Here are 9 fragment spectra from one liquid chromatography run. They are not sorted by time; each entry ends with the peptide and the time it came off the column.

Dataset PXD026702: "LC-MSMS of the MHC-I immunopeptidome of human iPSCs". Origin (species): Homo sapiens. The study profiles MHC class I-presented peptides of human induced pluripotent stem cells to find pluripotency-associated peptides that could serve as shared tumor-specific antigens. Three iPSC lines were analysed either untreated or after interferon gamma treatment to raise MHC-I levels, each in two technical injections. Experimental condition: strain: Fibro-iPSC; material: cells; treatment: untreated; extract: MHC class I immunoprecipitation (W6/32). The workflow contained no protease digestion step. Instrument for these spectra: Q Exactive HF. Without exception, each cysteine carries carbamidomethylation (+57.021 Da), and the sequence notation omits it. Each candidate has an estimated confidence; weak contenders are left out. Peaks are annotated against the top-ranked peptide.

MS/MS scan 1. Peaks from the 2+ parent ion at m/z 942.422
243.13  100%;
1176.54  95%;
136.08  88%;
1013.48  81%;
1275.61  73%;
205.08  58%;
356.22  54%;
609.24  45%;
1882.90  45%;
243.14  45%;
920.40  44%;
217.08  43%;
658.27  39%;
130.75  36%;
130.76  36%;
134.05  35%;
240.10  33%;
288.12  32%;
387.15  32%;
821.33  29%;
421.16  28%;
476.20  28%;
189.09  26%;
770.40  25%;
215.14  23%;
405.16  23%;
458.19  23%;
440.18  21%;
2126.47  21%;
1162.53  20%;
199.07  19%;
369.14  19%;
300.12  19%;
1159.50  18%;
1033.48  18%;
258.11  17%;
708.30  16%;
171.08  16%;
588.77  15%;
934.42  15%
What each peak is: 134.05 = y1 | 205.08 = y2 | 421.16 = y4 | 609.24 = y6 | 708.30 = y7 | 243.13 = b2 | 356.22 = b3 | 770.40 = b7 | 1013.48 = b9 | 1176.54 = b10 | 1275.61 = b11 | 215.14 = a2 | 171.08 = internal-ST-H2O | 189.09 = internal-ST | 199.07 = internal-SE-H2O | 217.08 = internal-SE | 288.12 = internal-SEA | 405.16 = internal-STSE | 658.27 = internal-PSTENE | 136.08 = imm Y
Proposed sequence: LELPSTENEYVSTSEAD
Probability correct: 0.99
Recorded at 59.0 min

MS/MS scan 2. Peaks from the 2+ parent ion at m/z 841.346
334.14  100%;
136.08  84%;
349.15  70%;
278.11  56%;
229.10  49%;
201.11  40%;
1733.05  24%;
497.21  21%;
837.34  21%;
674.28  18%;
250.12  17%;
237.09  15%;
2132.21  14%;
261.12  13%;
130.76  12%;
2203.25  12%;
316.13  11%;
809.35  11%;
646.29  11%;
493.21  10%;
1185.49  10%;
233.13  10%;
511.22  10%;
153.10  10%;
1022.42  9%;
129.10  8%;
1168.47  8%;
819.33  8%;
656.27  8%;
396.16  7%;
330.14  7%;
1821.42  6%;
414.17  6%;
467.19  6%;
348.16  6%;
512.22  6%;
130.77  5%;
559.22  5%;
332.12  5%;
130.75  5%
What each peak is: 237.09 = y2 | 334.14 = y3 | 497.21 = y4 | 278.11 = b2 | 349.15 = b3 | 512.22 = b4 | 1022.42 = b8 | 1185.49 = b9 | 316.13 = y3-H2O | 332.12 = b3-NH3 | 1168.47 = b9-NH3 | 250.12 = a2 | 201.11 = internal-PM-CO | 229.10 = internal-PM | 233.13 = internal-YP-CO | 261.12 = internal-YP | 330.14 = internal-PYS-H2O | 348.16 = internal-PYS | 396.16 = internal-YSY-H2O | 414.17 = internal-YSY | 511.22 = internal-YPYS | 674.28 = internal-PYSYY | 837.34 = internal-PYSYYY | 136.08 = imm Y
Proposed sequence: NYAYPYSYYYPMS
Probability correct: 0.99
Recorded at 72.1 min

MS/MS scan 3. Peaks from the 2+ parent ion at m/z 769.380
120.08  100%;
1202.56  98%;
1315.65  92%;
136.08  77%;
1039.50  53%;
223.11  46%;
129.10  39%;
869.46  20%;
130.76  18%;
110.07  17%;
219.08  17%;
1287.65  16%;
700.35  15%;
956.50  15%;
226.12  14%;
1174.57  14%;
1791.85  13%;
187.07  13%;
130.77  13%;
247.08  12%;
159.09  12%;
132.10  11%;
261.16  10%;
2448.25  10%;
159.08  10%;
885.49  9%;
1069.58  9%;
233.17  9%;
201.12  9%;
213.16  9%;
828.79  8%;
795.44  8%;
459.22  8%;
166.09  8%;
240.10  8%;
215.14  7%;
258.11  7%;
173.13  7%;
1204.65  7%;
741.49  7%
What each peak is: 223.11 = y2 | 1204.65 = y10 | 247.08 = b2 | 700.35 = b6 | 1039.50 = b9 | 1202.56 = b10 | 1315.65 = b11 | 219.08 = a2 | 1174.57 = a10 | 1287.65 = a11 | 226.12 = internal-PQ | 233.17 = internal-LF-CO | 261.16 = internal-LF | 120.08 = imm F | 136.08 = imm Y
Proposed sequence: DMSPLRPQNYLFG
Probability correct: 0.99
Recorded at 78.4 min

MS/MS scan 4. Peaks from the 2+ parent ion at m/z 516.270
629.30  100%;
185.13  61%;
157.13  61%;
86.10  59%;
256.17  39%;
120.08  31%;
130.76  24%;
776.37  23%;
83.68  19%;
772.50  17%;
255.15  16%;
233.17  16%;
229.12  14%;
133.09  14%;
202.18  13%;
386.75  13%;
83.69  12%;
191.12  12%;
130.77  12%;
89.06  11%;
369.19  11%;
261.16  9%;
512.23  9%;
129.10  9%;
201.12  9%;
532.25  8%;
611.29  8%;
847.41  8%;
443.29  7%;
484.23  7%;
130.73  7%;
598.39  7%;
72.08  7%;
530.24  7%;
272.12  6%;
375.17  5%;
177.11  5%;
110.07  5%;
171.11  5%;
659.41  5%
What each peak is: 255.15 = y2 | 369.19 = y3 | 532.25 = y4 | 629.30 = y5 | 776.37 = y6 | 847.41 = y7 | 185.13 = b2 | 256.17 = b3 | 157.13 = a2 | 375.17 = internal-PYN | 512.23 = internal-PYNH | 72.08 = imm V | 86.10 = imm L/I | 110.07 = imm H | 120.08 = imm F
Proposed sequence: ALAFPYNHV
Probability correct: 0.99
Recorded at 64.5 min

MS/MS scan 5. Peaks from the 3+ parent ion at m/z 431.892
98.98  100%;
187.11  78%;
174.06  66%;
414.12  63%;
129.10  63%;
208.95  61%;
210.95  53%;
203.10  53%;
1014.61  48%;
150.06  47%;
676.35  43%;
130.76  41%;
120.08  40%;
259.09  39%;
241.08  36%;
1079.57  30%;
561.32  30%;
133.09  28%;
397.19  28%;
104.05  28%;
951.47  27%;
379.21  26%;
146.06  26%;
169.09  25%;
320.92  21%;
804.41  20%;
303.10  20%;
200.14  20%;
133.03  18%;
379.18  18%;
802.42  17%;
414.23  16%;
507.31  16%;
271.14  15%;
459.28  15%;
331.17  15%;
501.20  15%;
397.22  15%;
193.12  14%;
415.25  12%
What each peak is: 150.06 = y1 | 561.32 = y5 | 676.35 = y6 | 804.41 = y8 | 951.47 = y9 | 1079.57 = y10 | 187.11 = a2 | 104.05 = imm M | 120.08 = imm F
Proposed sequence: DVKFGADARALM
Probability correct: 0.99
Recorded at 62.4 min

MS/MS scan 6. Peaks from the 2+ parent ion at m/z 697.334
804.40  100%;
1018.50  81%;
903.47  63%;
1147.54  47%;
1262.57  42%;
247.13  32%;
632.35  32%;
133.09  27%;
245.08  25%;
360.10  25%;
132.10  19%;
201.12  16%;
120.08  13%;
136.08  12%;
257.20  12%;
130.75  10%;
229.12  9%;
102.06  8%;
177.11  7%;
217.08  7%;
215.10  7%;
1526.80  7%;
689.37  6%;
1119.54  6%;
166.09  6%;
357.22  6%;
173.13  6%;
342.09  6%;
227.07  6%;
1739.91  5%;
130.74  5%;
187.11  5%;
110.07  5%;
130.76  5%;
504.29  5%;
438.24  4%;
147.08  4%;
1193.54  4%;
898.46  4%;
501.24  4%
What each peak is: 132.10 = y1 | 247.13 = y2 | 1193.54 = y10 | 201.12 = b2 | 357.22 = b3 | 504.29 = b4 | 632.35 = b5 | 689.37 = b6 | 804.40 = b7 | 903.47 = b8 | 1018.50 = b9 | 1147.54 = b10 | 1262.57 = b11 | 229.12 = y2-H2O | 501.24 = b9-NH3 2+ | 173.13 = a2 | 1119.54 = a10 | 187.11 = internal-DV-CO | 215.10 = internal-DV | 217.08 = internal-DE-CO | 227.07 = internal-DE-H2O | 245.08 = internal-DE | 342.09 = internal-DED-H2O | 360.10 = internal-DED | 102.06 = imm E | 120.08 = imm F
Proposed sequence: VTRFQGDVDEDL
Probability correct: 0.99
Recorded at 54.7 min

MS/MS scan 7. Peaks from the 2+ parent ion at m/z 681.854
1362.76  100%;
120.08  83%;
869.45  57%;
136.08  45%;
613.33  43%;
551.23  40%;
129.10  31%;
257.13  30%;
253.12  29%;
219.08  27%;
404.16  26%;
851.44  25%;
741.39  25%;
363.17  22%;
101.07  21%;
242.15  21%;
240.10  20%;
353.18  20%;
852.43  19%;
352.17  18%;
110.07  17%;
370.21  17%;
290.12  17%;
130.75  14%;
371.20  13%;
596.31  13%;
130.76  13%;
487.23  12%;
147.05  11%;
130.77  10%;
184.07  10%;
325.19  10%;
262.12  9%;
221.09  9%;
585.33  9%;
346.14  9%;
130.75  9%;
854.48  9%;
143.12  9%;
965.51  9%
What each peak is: 253.12 = y2 | 257.13 = b2 | 370.21 = b3 | 613.33 = b6 | 741.39 = b7 | 869.45 = b8 | 363.17 = y3-H2O | 240.10 = b2-NH3 | 353.18 = b3-NH3 | 596.31 = b6-NH3 | 851.44 = b8-H2O | 852.43 = b8-NH3 | 965.51 = b9-NH3 | 101.07 = a1 | 585.33 = a6 | 242.15 = internal-QI | 120.08 = imm F
Proposed sequence: QQISGVQQIQFS
Probability correct: 0.99
Recorded at 60.0 min

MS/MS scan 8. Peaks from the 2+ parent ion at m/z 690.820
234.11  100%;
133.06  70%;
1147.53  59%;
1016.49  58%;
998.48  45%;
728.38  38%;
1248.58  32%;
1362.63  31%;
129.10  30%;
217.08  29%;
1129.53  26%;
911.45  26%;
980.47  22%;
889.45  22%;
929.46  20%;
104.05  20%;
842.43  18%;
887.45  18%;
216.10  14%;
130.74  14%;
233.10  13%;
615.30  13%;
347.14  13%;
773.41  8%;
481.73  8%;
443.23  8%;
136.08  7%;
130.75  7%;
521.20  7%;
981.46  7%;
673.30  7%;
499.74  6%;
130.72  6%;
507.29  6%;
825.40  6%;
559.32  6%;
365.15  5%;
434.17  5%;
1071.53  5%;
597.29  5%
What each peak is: 133.06 = y1 | 234.11 = y2 | 365.15 = y3 | 615.30 = b5 | 728.38 = b6 | 842.43 = b7 | 929.46 = b8 | 1016.49 = b9 | 1147.53 = b10 | 1248.58 = b11 | 216.10 = y2-H2O | 217.08 = y2-NH3 | 347.14 = y3-H2O | 434.17 = y4-H2O | 521.20 = y5-H2O | 597.29 = b5-H2O | 825.40 = b7-NH3 | 911.45 = b8-H2O | 998.48 = b9-H2O | 499.74 = b9-H2O 2+ | 1129.53 = b10-H2O | 233.10 = internal-MT | 104.05 = imm M
Proposed sequence: KLEEDINSSMTN
Probability correct: 0.99
Recorded at 40.7 min

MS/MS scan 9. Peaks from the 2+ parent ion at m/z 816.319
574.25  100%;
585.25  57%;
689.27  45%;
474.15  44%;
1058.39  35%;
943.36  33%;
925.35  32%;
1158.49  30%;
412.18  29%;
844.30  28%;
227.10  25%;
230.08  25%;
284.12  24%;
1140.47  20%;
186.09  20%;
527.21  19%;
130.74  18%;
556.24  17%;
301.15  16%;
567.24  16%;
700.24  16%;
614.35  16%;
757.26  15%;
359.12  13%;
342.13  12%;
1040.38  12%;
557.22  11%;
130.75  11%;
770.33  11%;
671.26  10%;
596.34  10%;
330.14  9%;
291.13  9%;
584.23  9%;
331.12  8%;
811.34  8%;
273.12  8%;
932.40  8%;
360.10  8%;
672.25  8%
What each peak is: 291.13 = y3 | 574.25 = y6 | 689.27 = y7 | 932.40 = y10 | 1158.49 = y12 | 230.08 = b2 | 359.12 = b3 | 474.15 = b4 | 700.24 = b6 | 757.26 = b7 | 844.30 = b8 | 943.36 = b9 | 1058.39 = b10 | 273.12 = y3-H2O | 330.14 = y4-H2O | 556.24 = y6-H2O | 557.22 = y6-NH3 | 671.26 = y7-H2O | 672.25 = y7-NH3 | 770.33 = y8-H2O | 1140.47 = y12-H2O | 925.35 = b9-H2O | 1040.38 = b10-H2O | 331.12 = a3 | 186.09 = internal-GQ | 227.10 = internal-PE | 284.12 = internal-PEG | 342.13 = internal-EDP | 360.10 = internal-DED | 412.18 = internal-PEGQ | 585.25 = internal-PEGSVD
Proposed sequence: NDEDPEGSVDPEGQGS
Probability correct: 0.99
Recorded at 33.9 min